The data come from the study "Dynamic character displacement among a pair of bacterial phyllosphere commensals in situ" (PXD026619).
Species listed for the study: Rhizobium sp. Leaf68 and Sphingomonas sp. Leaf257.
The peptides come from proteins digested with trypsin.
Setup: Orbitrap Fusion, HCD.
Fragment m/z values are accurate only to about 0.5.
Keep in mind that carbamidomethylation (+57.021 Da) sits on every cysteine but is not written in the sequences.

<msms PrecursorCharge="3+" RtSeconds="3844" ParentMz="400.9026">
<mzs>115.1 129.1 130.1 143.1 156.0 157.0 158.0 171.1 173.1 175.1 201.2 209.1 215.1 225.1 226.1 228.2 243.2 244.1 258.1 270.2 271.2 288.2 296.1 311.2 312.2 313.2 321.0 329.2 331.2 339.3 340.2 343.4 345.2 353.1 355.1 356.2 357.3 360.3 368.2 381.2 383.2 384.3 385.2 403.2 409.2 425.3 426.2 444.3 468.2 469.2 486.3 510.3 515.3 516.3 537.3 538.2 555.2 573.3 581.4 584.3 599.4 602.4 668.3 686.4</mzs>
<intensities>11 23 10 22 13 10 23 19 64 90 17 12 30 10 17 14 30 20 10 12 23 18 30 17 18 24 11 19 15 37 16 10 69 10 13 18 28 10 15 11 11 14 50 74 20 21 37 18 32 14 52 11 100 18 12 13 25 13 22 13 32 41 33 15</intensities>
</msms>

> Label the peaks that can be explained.
175.1 y1 +R
288.2 y2 +I
345.2 y3 +G
173.1 y3^2
515.3 y5 +LG
258.1 y5^2
602.4 y6 +S
357.3 b3 +DKL
486.3 b4 +E
599.4 b5 +L
686.4 b6 +S
270.2 y2-H2O
271.2 y2-NH3
384.3 y4-H2O
226.1 b2-H2O
339.3 b3-H2O
468.2 b4-H2O
329.2 a3
516.3 y5 iso1

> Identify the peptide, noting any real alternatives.
DKLELSLGGIR (near certain)